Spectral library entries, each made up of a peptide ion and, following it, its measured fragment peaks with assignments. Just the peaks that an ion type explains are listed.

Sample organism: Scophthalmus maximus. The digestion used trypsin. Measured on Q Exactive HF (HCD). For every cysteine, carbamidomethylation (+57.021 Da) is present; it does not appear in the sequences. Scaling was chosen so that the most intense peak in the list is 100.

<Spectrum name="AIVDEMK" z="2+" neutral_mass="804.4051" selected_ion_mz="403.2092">
<mass_to_charge>129.102 130.086 147.113 157.133 185.128 215.104 278.153 344.144 389.183 394.694 407.195 522.222 603.285 621.291</mass_to_charge>
<ab>23 8 17 100 22 5 17 15 7 4 6 20 5 80</ab>
<ann>"y1-18" "y1-17" "y1" "a2" "b2" "internal VD" "y2" "internal VDE" "y3-18" "prec-17^2+" "y3" "y4" "y5-18" "y5"</ann>
</Spectrum>
Posterior probability: 0.99

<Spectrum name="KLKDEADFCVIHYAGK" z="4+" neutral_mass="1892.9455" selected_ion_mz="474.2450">
<mass_to_charge>110.071 120.081 129.102 130.086 133.043 136.076 147.113 204.135 235.108 242.187 275.172 288.151 392.196 438.234 465.731 468.290 469.986 470.238 547.775 575.290 589.295 605.290 688.381 787.444 947.479</mass_to_charge>
<ab>39 58 100 12 16 17 17 16 14 11 10 13 10 28 19 20 39 54 17 35 18 22 26 13 14</ab>
<ann>"imm(H)" "imm(F)" "y1-18" "y1-17" "imm(C(cam))" "imm(Y)" "y1" "y2" "internal YA" "b2" "y3" "y5^2+" "b7-17^2+" "y4" "b8-17^2+" "b4-17" "prec-17^4+" "prec-17^4+ 13C" "y9^2+" "y5" "y15^3+" "y10^2+" "y6" "y7" "b8"</ann>
</Spectrum>
Posterior probability: 0.99

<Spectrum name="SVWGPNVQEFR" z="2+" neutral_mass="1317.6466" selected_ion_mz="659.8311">
<mass_to_charge>159.093 159.113 175.119 187.109 244.110 322.188 430.209 445.231 451.230 473.740 558.268 566.779 579.287 678.357 889.453 946.475 1132.555</mass_to_charge>
<ab>100 40 9 14 7 11 14 39 7 7 27 23 23 10 58 92 43</ab>
<ann>"imm(W)" "a2" "y1" "b2" "internal WG" "y2" "b4" "y7^2+" "y3" "y8^2+" "y9-17^2+" "y9^2+" "y4" "y5" "y7" "y8" "y9"</ann>
</Spectrum>
Posterior probability: 0.99